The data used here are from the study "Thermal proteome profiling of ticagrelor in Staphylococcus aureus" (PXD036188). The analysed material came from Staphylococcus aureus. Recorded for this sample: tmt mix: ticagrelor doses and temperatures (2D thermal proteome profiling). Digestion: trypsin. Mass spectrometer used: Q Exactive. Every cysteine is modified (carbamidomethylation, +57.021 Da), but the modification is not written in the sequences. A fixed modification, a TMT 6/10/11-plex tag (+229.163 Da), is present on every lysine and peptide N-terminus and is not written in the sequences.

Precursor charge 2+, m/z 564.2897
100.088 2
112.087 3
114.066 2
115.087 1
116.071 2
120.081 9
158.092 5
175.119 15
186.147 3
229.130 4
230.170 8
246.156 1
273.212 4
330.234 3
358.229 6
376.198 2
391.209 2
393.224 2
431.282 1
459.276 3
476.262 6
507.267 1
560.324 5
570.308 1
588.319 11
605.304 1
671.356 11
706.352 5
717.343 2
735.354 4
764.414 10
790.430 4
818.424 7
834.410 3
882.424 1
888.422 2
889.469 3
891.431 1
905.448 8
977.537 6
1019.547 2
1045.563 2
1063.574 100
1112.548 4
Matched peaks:
y1 +R	175.119
y2 +A	246.156
y3 +F	393.224
b1 +Q	358.229
b2 +T	459.276
b3 +E	588.319
b4 +M(ox)	735.354
b5 +F	882.424
y1-NH3	158.092
y2-NH3	229.130
y3-NH3	376.198
y4-CH4SO	476.262
y5-CH4SO	605.304
y6-CH4SO	706.352
b3-H2O	570.308
b4-CH4SO	671.356
b4-H2O	717.343
b5-CH4SO	818.424
a1	330.234
a2	431.282
a3	560.324
immonium R-NH3	112.087
immonium F	120.081
intact tag	230.170
Peptide: QTEM(ox)FAR [0.99]
Mods: oxidation on M4
Monoisotopic mass: 1126.5644 Da
Error: +0.4 ppm
Explained intensity: 42%
Observed mass: 1126.565 Da
Order taken from the database: none